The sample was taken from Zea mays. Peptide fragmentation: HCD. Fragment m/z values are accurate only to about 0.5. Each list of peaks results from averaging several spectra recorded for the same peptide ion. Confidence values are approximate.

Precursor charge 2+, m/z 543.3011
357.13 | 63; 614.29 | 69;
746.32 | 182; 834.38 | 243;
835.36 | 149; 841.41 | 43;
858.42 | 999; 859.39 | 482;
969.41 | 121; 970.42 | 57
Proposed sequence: VQLLQEEAR (confidence 0.60)
Identified fragments:
357.13 | 63 y(3)-H2O; 614.29 | 69 y(5)-H2O;
746.32 | 182 ?; 834.38 | 243 ?;
835.36 | 149 ?; 841.41 | 43 y(7)-NH3;
858.42 | 999 y(7); 859.39 | 482 y(7) M+1;
969.41 | 121 y(8)-NH3; 970.42 | 57 y(8)-NH3 M+1